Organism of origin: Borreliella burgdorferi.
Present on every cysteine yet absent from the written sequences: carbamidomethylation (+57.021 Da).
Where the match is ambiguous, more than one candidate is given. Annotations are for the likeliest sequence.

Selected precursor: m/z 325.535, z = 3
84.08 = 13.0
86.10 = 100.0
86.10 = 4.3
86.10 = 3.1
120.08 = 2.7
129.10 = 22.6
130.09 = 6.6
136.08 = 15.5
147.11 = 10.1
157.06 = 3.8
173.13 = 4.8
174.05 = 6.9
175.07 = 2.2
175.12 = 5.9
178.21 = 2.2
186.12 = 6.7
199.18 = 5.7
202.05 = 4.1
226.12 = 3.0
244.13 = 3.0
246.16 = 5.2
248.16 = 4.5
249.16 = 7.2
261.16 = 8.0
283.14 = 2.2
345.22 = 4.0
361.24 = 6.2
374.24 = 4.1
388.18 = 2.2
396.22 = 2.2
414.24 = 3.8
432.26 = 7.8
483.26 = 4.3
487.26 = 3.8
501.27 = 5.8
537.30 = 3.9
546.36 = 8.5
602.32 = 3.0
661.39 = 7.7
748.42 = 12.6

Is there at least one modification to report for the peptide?
Yes, report deamidation on N4.

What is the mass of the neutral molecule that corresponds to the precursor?
973.583 Da. Working: subtract the proton mass 1.00728 from the m/z, then multiply by 3.

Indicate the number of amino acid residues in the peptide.
Peptide length = 9 residues.

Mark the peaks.
imm. L/I (86.10), y(1)-H2O (129.10), imm. K-NH3 (84.08), y(7) (748.42), y(1) (147.11), y(5) (546.36), y(6) (661.39), GK internal (186.12), y(1)-NH3 (130.09), y(3) (361.24), a(2) (199.18), y(2) (248.16), N(+0.98)GKL internal (414.24), SN(+0.98)GK internal (388.18)

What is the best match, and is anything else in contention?
ILSN(+0.98)GKLTK (near certain)

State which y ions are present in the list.
y1, y2, y3, y5, y6 and y7.

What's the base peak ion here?
Assignment for m/z 86.10: imm. L/I, i.e. the immonium ion of leucine or isoleucine.

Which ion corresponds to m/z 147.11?
What appears at m/z 147.11 is y(1), namely the last residue (K), charge 1+.